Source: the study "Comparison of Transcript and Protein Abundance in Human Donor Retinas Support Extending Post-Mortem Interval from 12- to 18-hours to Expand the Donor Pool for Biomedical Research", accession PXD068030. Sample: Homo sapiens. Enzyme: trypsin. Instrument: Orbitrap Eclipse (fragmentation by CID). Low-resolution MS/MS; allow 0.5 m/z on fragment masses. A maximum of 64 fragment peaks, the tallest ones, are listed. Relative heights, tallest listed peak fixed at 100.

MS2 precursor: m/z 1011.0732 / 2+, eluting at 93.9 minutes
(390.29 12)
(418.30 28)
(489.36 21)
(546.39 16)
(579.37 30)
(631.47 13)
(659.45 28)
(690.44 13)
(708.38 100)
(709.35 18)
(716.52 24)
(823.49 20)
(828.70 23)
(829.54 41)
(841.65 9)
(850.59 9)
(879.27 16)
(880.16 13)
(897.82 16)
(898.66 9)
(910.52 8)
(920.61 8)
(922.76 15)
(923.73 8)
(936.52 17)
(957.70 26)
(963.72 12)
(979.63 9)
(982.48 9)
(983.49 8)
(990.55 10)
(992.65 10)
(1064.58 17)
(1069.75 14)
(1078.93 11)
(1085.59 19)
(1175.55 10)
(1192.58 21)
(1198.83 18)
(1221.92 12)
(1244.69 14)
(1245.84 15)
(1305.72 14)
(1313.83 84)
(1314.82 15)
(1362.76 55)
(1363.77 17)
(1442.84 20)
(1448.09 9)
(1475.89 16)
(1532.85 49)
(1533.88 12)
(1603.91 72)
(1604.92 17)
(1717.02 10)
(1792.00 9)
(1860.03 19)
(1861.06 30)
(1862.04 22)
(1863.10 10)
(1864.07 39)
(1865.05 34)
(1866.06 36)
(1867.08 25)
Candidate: (+304.21)-LAGLGLQQLDEGLFSR, 99%
Calculated monoisotopic mass: 2020.1278 Da; Error: +2.0 ppm; Matched intensity: 63%; Backbone bonds with an ion: 11 of 15; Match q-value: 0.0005; Taxon: Homo sapiens; Neutral mass: 2020.132 Da; Order not fixed by the main ion series: G12-R16
Explained peaks:
390.29 a1
418.30 b1
489.36 b2
546.39 b3
579.37 y5
631.47 a4
659.45 b4
690.44 y6-H2O
708.38 y6
709.35 y6 13C
716.52 b5
823.49 y7
829.54 b6
936.52 y8
957.70 b7
1064.58 y9
1085.59 b8
1192.58 y10
1198.83 b9
1305.72 y11
1313.83 b10
1314.82 b10 13C
1362.76 y12
1363.77 y12 13C
1442.84 b11
1475.89 y13
1532.85 y14
1533.88 y14 13C
1603.91 y15
1604.92 y15 13C